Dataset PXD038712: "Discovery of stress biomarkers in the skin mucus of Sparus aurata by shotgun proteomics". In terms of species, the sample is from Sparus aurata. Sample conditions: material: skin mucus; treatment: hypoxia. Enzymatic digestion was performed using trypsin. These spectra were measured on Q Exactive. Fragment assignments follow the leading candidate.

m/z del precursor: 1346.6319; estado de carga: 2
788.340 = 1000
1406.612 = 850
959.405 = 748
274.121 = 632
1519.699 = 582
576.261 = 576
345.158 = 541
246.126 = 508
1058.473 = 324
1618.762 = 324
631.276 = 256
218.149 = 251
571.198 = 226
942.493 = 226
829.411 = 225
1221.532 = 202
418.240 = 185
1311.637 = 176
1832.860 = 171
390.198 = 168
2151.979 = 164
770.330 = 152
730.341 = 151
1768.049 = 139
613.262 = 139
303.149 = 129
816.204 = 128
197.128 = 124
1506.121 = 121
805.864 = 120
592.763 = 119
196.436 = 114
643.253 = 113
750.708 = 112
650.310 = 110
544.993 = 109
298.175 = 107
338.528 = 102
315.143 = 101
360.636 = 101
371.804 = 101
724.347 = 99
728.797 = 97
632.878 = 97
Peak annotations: 197.128: PV internal, 218.149: y2, 246.126: a2, 274.121: b2, 298.175: PVT internal, 345.158: b3, 390.198: y4, 571.198: PDGEGD internal, 576.261: y6, 631.276: PVTMSD internal, 770.330: y8-H2O, 788.340: y8, 959.405: y10, 1058.473: y11, 1221.532: y12, 1406.612: y14, 1519.699: y15, 1618.762: y16, 1832.860: y18, 2151.979: y21
Putative peptide: C[Carbamidomethyl]IAPVTMSDVVLGQYVGNPDGEGDAK
Certainty: secure
Formula: C114H182N30O41S2
Precursor error: -1.0 ppm
Intensity explained: 72%
Bonds covered: 14 of 25
Order taken from the database: C1-I2, P4-V5, T6-S8, D9-V10, G13-Q14, G17-N18, P19-D20, G21-E22, G23-D24, A25-K26